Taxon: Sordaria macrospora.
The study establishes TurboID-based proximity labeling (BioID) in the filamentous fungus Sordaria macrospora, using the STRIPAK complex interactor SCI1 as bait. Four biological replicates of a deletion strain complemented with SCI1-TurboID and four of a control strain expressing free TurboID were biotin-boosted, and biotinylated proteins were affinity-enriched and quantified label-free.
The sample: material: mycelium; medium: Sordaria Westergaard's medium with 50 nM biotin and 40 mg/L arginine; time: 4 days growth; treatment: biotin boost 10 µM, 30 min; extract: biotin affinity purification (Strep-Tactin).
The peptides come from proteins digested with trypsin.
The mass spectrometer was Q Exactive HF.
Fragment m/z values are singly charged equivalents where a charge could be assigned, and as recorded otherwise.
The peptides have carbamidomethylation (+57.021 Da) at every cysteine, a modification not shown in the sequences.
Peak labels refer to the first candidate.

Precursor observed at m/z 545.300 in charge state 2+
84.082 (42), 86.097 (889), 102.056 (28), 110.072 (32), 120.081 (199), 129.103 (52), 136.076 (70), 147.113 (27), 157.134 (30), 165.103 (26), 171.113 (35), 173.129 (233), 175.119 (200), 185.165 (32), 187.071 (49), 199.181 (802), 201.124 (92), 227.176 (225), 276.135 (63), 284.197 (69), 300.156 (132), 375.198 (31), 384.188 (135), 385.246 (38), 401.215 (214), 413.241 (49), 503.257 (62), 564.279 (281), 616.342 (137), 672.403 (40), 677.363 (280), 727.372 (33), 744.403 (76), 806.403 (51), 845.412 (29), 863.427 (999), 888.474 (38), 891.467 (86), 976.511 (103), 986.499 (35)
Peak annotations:
y1 +R	175.119
y3 +PE	401.215
y4 +Y	564.279
y5 +I	677.363
y6 +E	806.403
y7 +G	863.427
y8 +L	976.511
b2 +LL	227.176
b3 +G	284.197
b4 +E	413.241
y3-NH3	384.188
y7-H2O	845.412
a2	199.181
a4	385.246
internal-LG	171.113
internal-GE	187.071
internal-LGE	300.156
imm(L/I)	86.097
imm(E)	102.056
imm(Y)	136.076
Likeliest peptide: LLGEIYPER
Confidence: 0.99
Mods: none; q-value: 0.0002; Taxon: Sordaria macrospora; Residues whose order the peaks leave open: P7-E8